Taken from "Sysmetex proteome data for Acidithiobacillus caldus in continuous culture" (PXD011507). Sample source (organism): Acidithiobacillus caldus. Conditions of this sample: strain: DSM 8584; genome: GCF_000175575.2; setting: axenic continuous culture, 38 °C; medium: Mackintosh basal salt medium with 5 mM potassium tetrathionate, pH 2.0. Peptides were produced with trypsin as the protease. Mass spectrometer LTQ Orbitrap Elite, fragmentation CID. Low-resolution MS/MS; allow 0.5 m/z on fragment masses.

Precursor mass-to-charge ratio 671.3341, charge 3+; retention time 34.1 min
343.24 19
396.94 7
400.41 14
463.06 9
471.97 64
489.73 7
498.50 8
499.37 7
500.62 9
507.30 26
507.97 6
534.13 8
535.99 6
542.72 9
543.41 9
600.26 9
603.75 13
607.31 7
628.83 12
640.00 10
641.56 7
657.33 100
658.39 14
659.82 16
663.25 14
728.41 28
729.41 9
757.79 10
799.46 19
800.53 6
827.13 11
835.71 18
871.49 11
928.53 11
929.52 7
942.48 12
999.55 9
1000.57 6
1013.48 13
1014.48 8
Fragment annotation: 343.24 = y3+ +PAR | 657.33 = y6+ +GKE | 728.41 = y7+ +A | 799.46 = y8+ +A | 400.41 = y8++ | 928.53 = y9+ +E | 999.55 = y10+ +A | 500.62 = y10++ | 535.99 = y11++ +A | 757.79 = y15++ | 942.48 = b8+ | 471.97 = b8++ | 1013.48 = b9+ +A | 507.30 = b9++ | 607.31 = b11++ +AE | 835.71 = b16++ | 600.26 = y5+ or a5+ | 871.49 = b7+ or y17++ | 658.39 = y6+ isotope | 800.53 = y8+ isotope | 929.52 = y9+ isotope | 1000.57 = y10+ isotope | 1014.48 = b9+ isotope
Hits:
  [Carbamyl]-ARVEEENAAAEAAGKEPAR - likely, 80%